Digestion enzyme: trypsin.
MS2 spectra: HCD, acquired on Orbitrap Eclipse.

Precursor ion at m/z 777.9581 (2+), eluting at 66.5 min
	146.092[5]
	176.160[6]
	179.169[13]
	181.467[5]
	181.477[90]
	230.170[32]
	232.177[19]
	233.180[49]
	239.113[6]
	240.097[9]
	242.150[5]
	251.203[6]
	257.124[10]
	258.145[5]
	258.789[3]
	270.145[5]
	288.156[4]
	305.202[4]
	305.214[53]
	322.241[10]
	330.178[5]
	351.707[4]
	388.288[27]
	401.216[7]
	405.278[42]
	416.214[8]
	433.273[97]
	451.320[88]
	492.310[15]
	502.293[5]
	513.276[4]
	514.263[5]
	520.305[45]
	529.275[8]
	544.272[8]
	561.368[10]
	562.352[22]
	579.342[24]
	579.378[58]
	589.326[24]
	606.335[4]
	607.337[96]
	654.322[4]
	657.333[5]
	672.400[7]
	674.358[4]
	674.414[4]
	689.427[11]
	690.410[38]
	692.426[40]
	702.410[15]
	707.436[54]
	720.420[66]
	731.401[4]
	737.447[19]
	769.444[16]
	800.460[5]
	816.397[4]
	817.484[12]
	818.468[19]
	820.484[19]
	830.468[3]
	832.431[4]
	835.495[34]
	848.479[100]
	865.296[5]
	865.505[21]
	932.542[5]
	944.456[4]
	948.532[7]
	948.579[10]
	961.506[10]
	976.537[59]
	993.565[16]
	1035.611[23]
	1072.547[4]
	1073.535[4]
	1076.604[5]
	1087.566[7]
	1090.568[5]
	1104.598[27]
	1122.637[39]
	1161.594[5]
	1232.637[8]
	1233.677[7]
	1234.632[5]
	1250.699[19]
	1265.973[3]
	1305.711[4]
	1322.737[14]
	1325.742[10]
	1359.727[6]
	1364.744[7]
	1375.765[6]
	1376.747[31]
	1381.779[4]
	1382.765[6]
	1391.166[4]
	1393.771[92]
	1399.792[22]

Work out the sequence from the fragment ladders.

The 2+ precursor at m/z 777.9581 corresponds to a neutral mass of 1553.902 Da.

Start at 19.018 (water plus a proton) and follow the y series from the C-terminus:
y1 451.320: +432.302 = K(+304.21)
y2 579.378: +128.058 = Q
y3 707.436: +128.058 = Q
y4 835.495: +128.059 = Q
y5 948.579: +113.084 = L/I
y6 1035.611: +87.032 = S
y7 1122.637: +87.026 = S
Intact peptide (MH+) less the final y ion: 432.27 = Q with the terminal +304.21

The b ladder begins at 1.007 (a proton) and is read from the N-terminus:
b1 433.273: +432.266 = Q with the terminal +304.21
b2 520.305: +87.032 = S
b3 607.337: +87.032 = S
b4 720.420: +113.083 = L/I
b5 848.479: +128.059 = Q
b6 976.537: +128.058 = Q
b7 1104.598: +128.061 = Q
The last b ion falls 432.30 short of MH+ minus water, which corresponds to K(+304.21)

Peptide match (+304.21)-QSSLQQQK(+304.21); calc. mass 1553.902 Da. The ladders do not distinguish L from I.

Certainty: 0.99
Annotated peaks:
y1: 451.320
y2: 579.378
y3: 707.436
y4: 835.495
y5: 948.579
y6: 1035.611
y7: 1122.637
b1: 433.273
b2: 520.305
b3: 607.337
b4: 720.420
b5: 848.479
b6: 976.537
b7: 1104.598
y2-H2O: 561.368
y2-NH3: 562.352
y3-H2O: 689.427
y3-NH3: 690.410
y4-H2O: 817.484
y4-NH3: 818.468
b2-H2O: 502.293
b3-H2O: 589.326
b4-H2O: 702.410
b5-H2O: 830.468
b7-NH3: 1087.566
a1: 405.278
a2: 492.310
a3: 579.342
a4: 692.426
a5: 820.484
a7: 1076.604
prec-NH3++: 769.444
internal LQ: 242.150
internal QQ: 257.124
internal SSL-H2O: 270.145
internal SSL: 288.156
internal SSLQ: 416.214
intact tag: 305.214